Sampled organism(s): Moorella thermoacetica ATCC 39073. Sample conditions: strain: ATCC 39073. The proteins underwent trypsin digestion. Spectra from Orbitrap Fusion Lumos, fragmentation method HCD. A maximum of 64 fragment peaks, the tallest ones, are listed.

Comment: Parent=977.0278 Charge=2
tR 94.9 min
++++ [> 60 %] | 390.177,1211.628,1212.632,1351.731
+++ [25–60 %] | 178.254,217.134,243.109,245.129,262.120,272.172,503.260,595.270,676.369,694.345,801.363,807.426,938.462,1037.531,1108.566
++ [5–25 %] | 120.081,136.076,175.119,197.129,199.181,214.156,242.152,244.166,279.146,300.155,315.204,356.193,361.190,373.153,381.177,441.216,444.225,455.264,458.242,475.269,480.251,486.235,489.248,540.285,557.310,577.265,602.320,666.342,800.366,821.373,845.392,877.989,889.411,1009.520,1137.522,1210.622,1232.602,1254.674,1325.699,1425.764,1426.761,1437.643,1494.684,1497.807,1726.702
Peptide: FNQIVPPADVDVIMVAPK (confidence 0.90)
Molecular formula: C90H145N21O25S
Explained intensity: 34%
Bond coverage: 7 of 17
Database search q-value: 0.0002
Residues whose order the peaks leave open: F1-N2, P7-V15, P17-K18
Peak labels: immonium F (120.081), y2 (244.166), b2 (262.120), y3 (315.204), int NQI (356.193), b3-NH3 (373.153), int PPAD (381.177), b3 (390.177), int NQIV (455.264), a4 (475.269), b4-NH3 (486.235), b4 (503.260), int PPADVD (595.270), y13^2 (676.369), y12 (1254.674), y13 (1351.731)